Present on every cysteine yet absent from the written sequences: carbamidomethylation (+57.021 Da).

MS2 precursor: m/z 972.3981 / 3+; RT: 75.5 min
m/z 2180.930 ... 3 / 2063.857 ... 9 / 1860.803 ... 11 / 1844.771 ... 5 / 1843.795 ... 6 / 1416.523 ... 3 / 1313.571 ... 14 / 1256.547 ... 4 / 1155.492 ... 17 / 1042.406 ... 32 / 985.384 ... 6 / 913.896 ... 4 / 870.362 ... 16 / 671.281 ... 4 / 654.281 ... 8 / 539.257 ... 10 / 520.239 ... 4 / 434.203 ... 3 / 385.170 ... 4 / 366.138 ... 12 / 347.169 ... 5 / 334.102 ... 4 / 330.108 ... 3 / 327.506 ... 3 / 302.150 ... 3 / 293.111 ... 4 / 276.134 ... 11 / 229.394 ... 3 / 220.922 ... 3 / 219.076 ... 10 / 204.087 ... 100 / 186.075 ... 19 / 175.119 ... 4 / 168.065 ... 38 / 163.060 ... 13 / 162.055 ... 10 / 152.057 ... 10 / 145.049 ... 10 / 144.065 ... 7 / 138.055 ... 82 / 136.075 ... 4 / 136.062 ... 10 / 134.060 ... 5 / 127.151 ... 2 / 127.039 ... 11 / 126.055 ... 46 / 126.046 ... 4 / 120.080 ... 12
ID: GAFASN[Glycan:HexNAc2Hex4]GTLGDSEDSNYR
Confidence in the match: very likely, 90%
Calculated monoisotopic mass: 2914.1622 Da
Precursor error: +3.5 ppm
Matched intensity: 70%
Bond coverage: 12 of 17
Residues whose order the peaks leave open: G1-F3, S12-E13, S15-Y17
Assignments: 120.080 immonium F, 136.075 immonium Y, 138.055 HexNAc fragment, 144.065 HexNAc fragment, 168.065 HexNAc-2H2O, 175.119 y1, 186.075 HexNAc-H2O, 204.087 HexNAc, 276.134 b3, 347.169 b4, 366.138 HexHexNAc, 434.203 b5, 539.257 y4, 654.281 y5, 870.362 y7, 985.384 y8, 1042.406 y9, 1155.492 y10, 1256.547 y11, 1313.571 y12, 1860.803 Y0, 2063.857 Y1

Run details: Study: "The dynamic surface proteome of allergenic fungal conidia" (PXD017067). Sample details: strain: CEA10; material: resting conidia. Proteins were subjected to digestion with trypsin. MS instrument: Q Exactive.